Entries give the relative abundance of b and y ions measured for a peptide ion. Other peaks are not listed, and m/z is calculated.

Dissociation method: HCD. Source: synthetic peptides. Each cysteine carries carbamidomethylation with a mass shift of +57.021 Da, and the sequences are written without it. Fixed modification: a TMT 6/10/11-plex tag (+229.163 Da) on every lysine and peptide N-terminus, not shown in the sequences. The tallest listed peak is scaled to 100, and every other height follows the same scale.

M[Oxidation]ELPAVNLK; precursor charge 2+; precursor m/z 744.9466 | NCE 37
x=376.2757 y=42 "y1"
x=377.2056 y=8 "b1"
x=435.7841 y=3 "y6++"
x=489.3598 y=21 "y2"
x=506.2482 y=24 "b2"
x=603.4027 y=34 "y3"
x=619.3323 y=21 "b3"
x=702.4711 y=14 "y4"
x=773.5082 y=8 "y5"
x=787.4221 y=4 "b5"
x=870.5610 y=100 "y6"
x=886.4905 y=3 "b6"
x=983.6451 y=15 "y7"
x=1000.5335 y=3 "b7"
x=1112.6876 y=11 "y8"

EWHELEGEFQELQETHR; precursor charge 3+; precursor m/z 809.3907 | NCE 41
x=175.1190 y=43 "y1"
x=312.1779 y=13 "y2"
x=341.6791 y=73 "b3++"
x=359.2128 y=42 "b1"
x=392.2090 y=21 "y6++"
x=406.2004 y=100 "b4++"
x=413.2256 y=19 "y3"
x=462.7425 y=23 "b5++"
x=527.2638 y=15 "b6++"
x=542.2681 y=13 "y4"
x=545.2921 y=35 "b2"
x=555.7745 y=22 "b7++"
x=620.2958 y=12 "b8++"
x=670.3267 y=17 "y5"
x=682.3510 y=42 "b3"
x=693.8300 y=2 "b9++"
x=783.4108 y=31 "y6"
x=811.3936 y=33 "b4"
x=912.4534 y=18 "y7"
x=924.4777 y=8 "b5"
x=1053.5203 y=5 "b6"
x=1110.5417 y=4 "b7"
x=1187.5803 y=8 "y9"
x=1239.5844 y=4 "b8"
x=1316.6229 y=2 "y10"
x=1373.6444 y=5 "y11"
x=1502.6870 y=2 "y12"

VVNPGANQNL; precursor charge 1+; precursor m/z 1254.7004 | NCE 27
x=329.2386 y=22 "b1"
x=428.3070 y=26 "b2"
x=542.3500 y=69 "b3"
x=639.4027 y=8 "b4"
x=696.4242 y=12 "b5"
x=713.3577 y=100 "y7"
x=767.4613 y=32 "b6"
x=827.4006 y=28 "y8"
x=881.5042 y=18 "b7"
x=926.4690 y=8 "y9"
x=1009.5628 y=22 "b8"
x=1123.6057 y=21 "b9"

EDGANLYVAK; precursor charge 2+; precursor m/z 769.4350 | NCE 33
x=359.2128 y=35 "b1"
x=376.2757 y=47 "y1"
x=447.3128 y=63 "y2"
x=474.2397 y=100 "b2"
x=531.2612 y=9 "b3"
x=546.3813 y=40 "y3"
x=602.2983 y=18 "b4"
x=709.4446 y=39 "y4"
x=716.3412 y=39 "b5"
x=822.5287 y=18 "y5"
x=829.4253 y=44 "b6"
x=936.5716 y=15 "y6"
x=992.4886 y=41 "b7"
x=1007.6087 y=5 "y7"
x=1064.6301 y=48 "y8"
x=1091.5570 y=28 "b8"
x=1162.5941 y=18 "b9"
x=1179.6571 y=15 "y9"

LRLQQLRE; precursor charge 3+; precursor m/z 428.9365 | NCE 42
x=148.0604 y=17 "y1"
x=250.1813 y=44 "b2++"
x=304.1616 y=34 "y2"
x=306.7234 y=6 "b3++"
x=343.2543 y=100 "b1"
x=370.7527 y=59 "b4++"
x=417.2456 y=50 "y3"
x=434.7820 y=89 "b5++"
x=471.7776 y=14 "y7++"
x=491.3240 y=34 "b6++"
x=545.3042 y=45 "y4"
x=612.4395 y=22 "b3"
x=673.3628 y=41 "y5"
x=786.4468 y=25 "y6"
x=868.5566 y=6 "b5"

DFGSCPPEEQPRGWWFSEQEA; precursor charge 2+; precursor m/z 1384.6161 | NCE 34
x=345.1971 y=99 "b1"
x=492.2656 y=29 "b2"
x=549.2870 y=31 "b3"
x=636.3190 y=53 "b4"
x=796.3497 y=100 "b5"
x=815.3801 y=5 "b12++"
x=843.8908 y=5 "b13++"
x=893.4025 y=11 "b6"
x=936.9305 y=6 "b14++"
x=986.9448 y=14 "y16++"
x=1029.9701 y=9 "b15++"
x=1103.5043 y=10 "b16++"
x=1119.4978 y=19 "b8"
x=1147.0204 y=12 "b17++"
x=1211.5416 y=24 "b18++"
x=1248.5404 y=24 "b9"
x=1275.5709 y=11 "b19++"
x=1340.0922 y=14 "b20++"
x=1376.5990 y=32 "b10"
x=1392.6332 y=23 "y11"
x=1520.6917 y=16 "y12"
x=1649.7343 y=10 "y13"
x=1972.8824 y=20 "y16"

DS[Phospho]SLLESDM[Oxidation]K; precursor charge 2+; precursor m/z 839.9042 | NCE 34
x=345.1971 y=100 "b1"
x=376.2757 y=40 "y1"
x=512.1955 y=16 "b2"
x=523.3112 y=32 "y2"
x=599.2275 y=3 "b3"
x=712.3116 y=15 "b4"
x=725.3701 y=12 "y4"
x=825.3957 y=15 "b5"
x=854.4127 y=10 "y5"
x=954.4382 y=11 "b6"
x=967.4968 y=5 "y6"
x=1080.5808 y=3 "y7"
x=1156.4972 y=7 "b8"
x=1167.6129 y=5 "y8"

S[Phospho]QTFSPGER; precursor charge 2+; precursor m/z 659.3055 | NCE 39
x=175.1190 y=100 "y1"
x=304.1616 y=4 "y2"
x=361.1830 y=4 "y3"
x=397.1686 y=15 "b1"
x=458.2358 y=46 "y4"
x=525.2272 y=1 "b2"
x=545.2678 y=21 "y5"
x=626.2748 y=2 "b3"
x=692.3362 y=15 "y6"
x=773.3433 y=1 "b4"
x=793.3839 y=13 "y7"
x=860.3752 y=2 "b5"
x=921.4424 y=11 "y8"

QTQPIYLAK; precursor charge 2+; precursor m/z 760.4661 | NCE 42
x=358.2288 y=100 "b1"
x=376.2757 y=63 "y1"
x=447.3128 y=60 "y2"
x=459.2765 y=64 "b2"
x=560.3969 y=31 "y3"
x=587.3350 y=75 "b3"
x=684.3878 y=10 "b4"
x=723.4603 y=32 "y4"
x=797.4719 y=19 "b5"
x=836.5443 y=5 "y5"
x=933.5970 y=31 "y6"
x=960.5352 y=12 "b6"
x=1061.6556 y=1 "y7"
x=1073.6193 y=5 "b7"
x=1144.6564 y=2 "b8"
x=1162.7034 y=3 "y8"

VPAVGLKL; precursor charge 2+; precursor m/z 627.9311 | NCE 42
x=329.2386 y=100 "b1"
x=330.2363 y=8 "y4++"
x=426.2914 y=4 "b2"
x=463.8155 y=1 "y7++"
x=489.3598 y=33 "y2"
x=497.3285 y=10 "b3"
x=562.3838 y=2 "b7++"
x=596.3969 y=6 "b4"
x=602.4438 y=9 "y3"
x=653.4184 y=6 "b5"
x=659.4653 y=37 "y4"
x=758.5338 y=18 "y5"
x=766.5024 y=3 "b6"
x=829.5709 y=10 "y6"
x=926.6236 y=68 "y7"

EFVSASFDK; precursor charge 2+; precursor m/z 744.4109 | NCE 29
x=359.2128 y=34 "b1"
x=376.2757 y=100 "y1"
x=491.3027 y=13 "y2"
x=506.2812 y=32 "b2"
x=605.3496 y=48 "b3"
x=638.3711 y=14 "y3"
x=692.3817 y=18 "b4"
x=725.4031 y=28 "y4"
x=763.4188 y=21 "b5"
x=796.4402 y=17 "y5"
x=850.4508 y=10 "b6"
x=883.4723 y=49 "y6"
x=982.5406 y=23 "y7"
x=997.5192 y=7 "b7"
x=1112.5461 y=76 "b8"
x=1129.6091 y=34 "y8"